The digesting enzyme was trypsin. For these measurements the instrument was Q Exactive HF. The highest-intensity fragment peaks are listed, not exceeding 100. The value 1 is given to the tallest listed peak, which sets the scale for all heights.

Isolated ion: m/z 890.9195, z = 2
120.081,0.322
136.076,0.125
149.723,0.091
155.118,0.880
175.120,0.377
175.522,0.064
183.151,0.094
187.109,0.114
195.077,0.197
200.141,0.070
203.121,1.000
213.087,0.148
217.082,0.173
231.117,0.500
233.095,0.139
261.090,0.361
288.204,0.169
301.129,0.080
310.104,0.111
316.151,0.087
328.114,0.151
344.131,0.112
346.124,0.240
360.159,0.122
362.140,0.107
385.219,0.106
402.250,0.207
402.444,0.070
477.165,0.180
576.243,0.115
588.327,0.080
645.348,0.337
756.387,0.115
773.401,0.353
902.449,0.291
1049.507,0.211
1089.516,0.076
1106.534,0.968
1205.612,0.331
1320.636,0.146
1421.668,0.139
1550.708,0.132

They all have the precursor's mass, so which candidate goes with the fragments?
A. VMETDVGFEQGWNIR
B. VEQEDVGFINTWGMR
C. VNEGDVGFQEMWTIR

A; VMETDVGFEQGWNIR.

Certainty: near certain
Annotated peaks: F immonium (120.08), y1 (175.12), a2 (203.12), TD internal (217.08), b2 (231.12), ME-CO internal (233.10), ME internal (261.09), y2 (288.20), WN internal (301.13), TDV internal (316.15), ETD-H2O internal (328.11), MET-H2O internal (344.13), ETD internal (346.12), b3 (360.16), MET internal (362.14), y3-NH3 (385.22), y3 (402.25), METD internal (477.17), b5 (576.24), y4 (588.33), y5 (645.35), y6-NH3 (756.39), y6 (773.40), y7 (902.45), y8 (1049.51), y9-NH3 (1089.52), y9 (1106.53), y10 (1205.61), y11 (1320.64), y12 (1421.67), y13 (1550.71)